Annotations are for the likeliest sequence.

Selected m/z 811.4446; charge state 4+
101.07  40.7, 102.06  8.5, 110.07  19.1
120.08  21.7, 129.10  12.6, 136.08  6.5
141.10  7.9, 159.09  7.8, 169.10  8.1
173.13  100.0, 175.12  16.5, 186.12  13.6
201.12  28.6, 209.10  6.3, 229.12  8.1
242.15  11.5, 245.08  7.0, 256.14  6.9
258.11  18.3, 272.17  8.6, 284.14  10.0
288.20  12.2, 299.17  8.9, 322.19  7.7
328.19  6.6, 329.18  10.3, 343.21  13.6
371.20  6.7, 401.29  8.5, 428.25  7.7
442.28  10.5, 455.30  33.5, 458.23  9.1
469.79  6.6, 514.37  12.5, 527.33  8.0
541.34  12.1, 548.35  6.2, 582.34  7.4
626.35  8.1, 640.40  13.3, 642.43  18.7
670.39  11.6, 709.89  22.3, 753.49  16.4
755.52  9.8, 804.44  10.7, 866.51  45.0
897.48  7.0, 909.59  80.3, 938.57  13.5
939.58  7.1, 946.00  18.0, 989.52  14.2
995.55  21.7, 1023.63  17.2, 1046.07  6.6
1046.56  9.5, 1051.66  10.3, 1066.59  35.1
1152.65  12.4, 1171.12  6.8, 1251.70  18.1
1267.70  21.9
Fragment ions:
175.12 y1 +R
272.17 y2 +P
343.21 y3 +A
442.28 y4 +V
541.34 y5 +V
670.39 y6 +E
866.51 y8 +PV
995.55 y9 +E
1066.59 y10 +A
1251.70 y11 +K(cam)
626.35 y11++
804.44 y15++
897.48 y16++ +W
946.00 y17++ +P
989.52 y18++ +S
1046.07 y19++ +L
1171.12 y21++ +HI
201.12 b2 +SL
329.18 b3 +Q
458.23 b4 +E
1152.65 b10
173.13 a2
141.10 internal AP-CO
169.10 internal AP
209.10 internal AH
229.12 internal EV
242.15 internal LQ
256.14 internal PW-CO
258.11 internal QE
284.14 internal PW
322.19 internal LAH
328.19 internal VEV
101.07 immonium Q
102.06 immonium E
110.07 immonium H
120.08 immonium F
159.09 immonium W
1046.56 y19++ isotope
Potential peptides:
1. SLQELFLAHILSPWGAEVK(cam)AEPVEVVAPR (prob. 85%)
2. something else (prob. 15%)
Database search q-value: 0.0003; Protein: Poly [ADP-ribose] polymerase 1 (PARP1, P09874); Species: Homo sapiens; Stretches of unproven order: S1-L2, L5-A8, H9-I10, G15-V18, P22-V23

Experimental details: The specimen is from Homo sapiens. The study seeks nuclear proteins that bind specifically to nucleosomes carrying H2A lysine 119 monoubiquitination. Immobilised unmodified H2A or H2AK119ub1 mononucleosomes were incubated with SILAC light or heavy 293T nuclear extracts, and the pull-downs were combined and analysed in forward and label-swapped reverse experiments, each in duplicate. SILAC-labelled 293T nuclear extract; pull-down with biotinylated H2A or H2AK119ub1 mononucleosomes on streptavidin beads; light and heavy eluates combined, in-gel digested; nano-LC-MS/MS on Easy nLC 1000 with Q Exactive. Recorded for this sample: strain: HEK293T; material: nuclear extract pull-down; extract: mononucleosome pull-down, in-gel digest; bait: H2AK119ub1 mononucleosome and unmodified H2A mononucleosome mixed. The proteins were cleaved with trypsin. How were the spectra acquired? On Q Exactive, using HCD.